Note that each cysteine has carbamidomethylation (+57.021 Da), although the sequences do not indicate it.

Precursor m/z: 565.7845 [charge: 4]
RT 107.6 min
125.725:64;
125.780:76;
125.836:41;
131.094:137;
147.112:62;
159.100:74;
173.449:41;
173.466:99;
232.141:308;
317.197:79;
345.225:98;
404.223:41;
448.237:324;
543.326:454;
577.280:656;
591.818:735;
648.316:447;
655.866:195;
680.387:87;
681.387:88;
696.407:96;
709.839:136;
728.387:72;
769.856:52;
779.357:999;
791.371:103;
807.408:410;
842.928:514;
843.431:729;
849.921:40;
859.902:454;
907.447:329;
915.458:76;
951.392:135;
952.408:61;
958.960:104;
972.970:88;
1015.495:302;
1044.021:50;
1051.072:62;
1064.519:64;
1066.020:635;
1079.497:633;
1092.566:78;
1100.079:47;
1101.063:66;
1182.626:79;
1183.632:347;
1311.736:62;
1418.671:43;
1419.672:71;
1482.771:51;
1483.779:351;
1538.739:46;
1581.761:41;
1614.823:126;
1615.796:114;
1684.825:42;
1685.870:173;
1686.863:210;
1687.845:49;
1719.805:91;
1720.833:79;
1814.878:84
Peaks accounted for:
m/z 131.09: z1
m/z 147.11: y1
m/z 232.14: z2
m/z 317.20: c2
m/z 345.23: z3
m/z 448.24: c3
m/z 543.33: z5
m/z 577.28: c4
m/z 591.82: z10++
m/z 648.32: c5
m/z 655.87: z11++
m/z 680.39: z6
m/z 681.39: z6+H
m/z 696.41: y6
m/z 709.84: c12++
m/z 779.36: c6
m/z 791.37: c13++
m/z 807.41: z14++
m/z 842.93: z15++
m/z 843.43: z15++ isotope
m/z 859.90: c14++
m/z 907.45: z16++
m/z 958.96: c16++
m/z 972.97: z17++
m/z 1015.50: c17++
m/z 1066.02: c18++
m/z 1079.50: c9
m/z 1182.63: z10
m/z 1183.63: z10+H
m/z 1311.74: z11+H
m/z 1418.67: c12
m/z 1419.67: c12 isotope
m/z 1482.77: z13
m/z 1483.78: z13+H
m/z 1614.82: z14+H
Top candidate: LWMEAMDGKEPIYHTPITK
Estimated probability: 99%
Mods: none
Chemical formula: C103H158N24O29S2
Monoisotopic mass: 2259.1068 Da
Precursor mass error: +0.9 ppm
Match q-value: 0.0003
Protein match: Oligophrenin-1 (Ophn1, Q99J31)
Position in protein: 358-376
Protein's organism: Mus musculus
Measured neutral mass: 2259.109 Da
Residues whose order the peaks leave open: L1-W2, D7-G8, E10-I12, T15-P16

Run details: The sample originates from Mus musculus. Conditions of this sample: run type: fraction series; strain: C57BL/6; material: hippocampus; extract: synaptosome fraction; treatment: DSSO cross-linking; fraction: SCX fraction 17. enzyme=trypsin. The fragmentation method was ETD, and the measurements were made on LTQ Orbitrap Elite.